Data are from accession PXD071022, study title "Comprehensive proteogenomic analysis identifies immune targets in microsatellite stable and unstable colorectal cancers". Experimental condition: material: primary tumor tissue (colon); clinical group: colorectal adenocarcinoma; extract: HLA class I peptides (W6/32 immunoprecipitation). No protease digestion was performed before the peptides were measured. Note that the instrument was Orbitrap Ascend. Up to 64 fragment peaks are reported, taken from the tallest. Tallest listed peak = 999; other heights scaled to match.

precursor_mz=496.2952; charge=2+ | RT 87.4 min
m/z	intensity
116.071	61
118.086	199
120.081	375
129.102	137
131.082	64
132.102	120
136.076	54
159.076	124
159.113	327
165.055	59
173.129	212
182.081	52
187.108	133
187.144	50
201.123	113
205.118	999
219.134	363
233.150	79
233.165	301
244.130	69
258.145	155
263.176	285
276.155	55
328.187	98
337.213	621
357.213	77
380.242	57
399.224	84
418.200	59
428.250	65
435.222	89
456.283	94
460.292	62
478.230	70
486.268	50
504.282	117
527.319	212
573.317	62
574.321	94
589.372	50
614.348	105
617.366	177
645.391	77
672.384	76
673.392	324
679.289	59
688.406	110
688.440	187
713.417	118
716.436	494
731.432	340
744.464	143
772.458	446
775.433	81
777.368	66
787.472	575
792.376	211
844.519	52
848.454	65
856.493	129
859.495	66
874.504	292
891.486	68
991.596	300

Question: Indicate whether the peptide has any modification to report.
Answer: No, none to report.

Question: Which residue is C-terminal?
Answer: Valine [V].

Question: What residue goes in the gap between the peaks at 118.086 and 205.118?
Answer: gap=87.032; residue=serine (S); residue mass=87.032

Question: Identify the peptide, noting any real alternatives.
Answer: FLKDLVASV
Probability correct: 99%

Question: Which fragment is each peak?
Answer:
m/z 118.086: y1+
m/z 205.118: y2+
m/z 276.155: y3+
m/z 731.432: y7+
m/z 844.519: y8+
m/z 504.282: b4+
m/z 617.366: b5+
m/z 716.436: b6+
m/z 787.472: b7+
m/z 874.504: b8+
m/z 187.108: y2-H2O+
m/z 258.145: y3-H2O+
m/z 357.213: y4-H2O+
m/z 713.417: y7-H2O+
m/z 486.268: b4-H2O+
m/z 244.130: b4-NH3++
m/z 856.493: b8-H2O+
m/z 233.165: a2+
m/z 589.372: a5+
m/z 688.440: a6+
m/z 131.082: int(AS-CO)
m/z 159.076: int(AS)
m/z 328.187: int(DLV)
m/z 399.224: int(DLVA)
m/z 456.283: int(KDLV)
m/z 120.081: imm(F)